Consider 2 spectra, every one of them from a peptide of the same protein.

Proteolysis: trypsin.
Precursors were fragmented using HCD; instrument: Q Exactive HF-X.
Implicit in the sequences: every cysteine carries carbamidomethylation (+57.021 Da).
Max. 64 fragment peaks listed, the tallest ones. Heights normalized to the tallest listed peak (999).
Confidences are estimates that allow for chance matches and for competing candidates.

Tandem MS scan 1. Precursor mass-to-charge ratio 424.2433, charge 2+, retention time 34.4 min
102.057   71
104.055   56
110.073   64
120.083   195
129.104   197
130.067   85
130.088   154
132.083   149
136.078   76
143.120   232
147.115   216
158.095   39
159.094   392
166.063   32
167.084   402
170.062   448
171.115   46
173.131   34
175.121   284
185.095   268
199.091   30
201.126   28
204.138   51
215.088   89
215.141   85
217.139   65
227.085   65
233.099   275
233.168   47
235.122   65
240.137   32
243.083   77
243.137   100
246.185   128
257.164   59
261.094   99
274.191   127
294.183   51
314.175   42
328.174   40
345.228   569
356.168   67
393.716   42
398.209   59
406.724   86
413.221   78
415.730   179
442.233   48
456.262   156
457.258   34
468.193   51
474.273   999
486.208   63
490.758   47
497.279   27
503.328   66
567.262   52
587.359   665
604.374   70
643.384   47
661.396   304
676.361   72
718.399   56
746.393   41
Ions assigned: 147.12 is y1 +K, 246.19 is y2 +V, 503.33 is y5 +GTV, 604.37 is y6 +T, 661.40 is y7 +G, 129.10 is y1-H2O, 130.09 is y1-NH3, 215.14 is y4-NH3^2, 643.38 is y7-H2O, 415.73 is p-NH3^2, 159.09 is W immonium
Match: WGTGTVVK
Estimated probability: 99%

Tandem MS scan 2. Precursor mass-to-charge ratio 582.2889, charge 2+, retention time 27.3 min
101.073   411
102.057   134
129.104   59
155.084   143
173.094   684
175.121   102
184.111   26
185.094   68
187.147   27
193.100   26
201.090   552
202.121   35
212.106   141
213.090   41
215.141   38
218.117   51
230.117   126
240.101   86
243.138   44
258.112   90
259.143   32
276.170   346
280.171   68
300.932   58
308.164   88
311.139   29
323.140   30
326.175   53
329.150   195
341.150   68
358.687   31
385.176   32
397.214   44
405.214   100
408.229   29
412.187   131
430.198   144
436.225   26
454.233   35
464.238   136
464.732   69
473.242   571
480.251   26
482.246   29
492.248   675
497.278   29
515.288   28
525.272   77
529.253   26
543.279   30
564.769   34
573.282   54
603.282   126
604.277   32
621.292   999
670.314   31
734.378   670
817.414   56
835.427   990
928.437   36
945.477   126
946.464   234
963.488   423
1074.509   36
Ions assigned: 175.12 is y1 +R, 276.17 is y2 +T, 405.21 is y3 +E, 492.25 is y4 +S, 621.29 is y5 +E, 734.38 is y6 +L, 835.43 is y7 +T, 963.49 is y8 +Q, 482.25 is y8^2, 201.09 is b2 +AE, 329.15 is b3 +Q, 430.20 is b4 +T, 543.28 is b5 +L, 259.14 is y2-NH3, 603.28 is y5-H2O, 358.69 is y6-H2O^2, 817.41 is y7-H2O, 945.48 is y8-H2O, 946.46 is y8-NH3, 473.24 is y8-H2O^2, 311.14 is b3-H2O, 412.19 is b4-H2O, 525.27 is b5-H2O, 173.09 is a2, 515.29 is a5, 573.28 is p-H2O^2, 187.15 is internal-TL-CO, 202.12 is internal-QT-CO, 212.11 is internal-QT-H2O, 215.14 is internal-TL, 230.12 is internal-QT, 240.10 is internal-EQ-H2O, 243.14 is internal-LE, 258.11 is internal-EQ, 101.07 is Q immonium, 102.06 is E immonium
Match: AEQTLESETR
Estimated probability: 99%

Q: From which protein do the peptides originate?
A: ATP-dependent DNA helicase (pcrA, A0AAW8R718, Carnobacterium divergens).

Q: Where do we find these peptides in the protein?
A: AEQTLESETR (498-507), WGTGTVVK (702-709).

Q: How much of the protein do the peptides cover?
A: The covered part amounts to 18 of 741 residues (2%).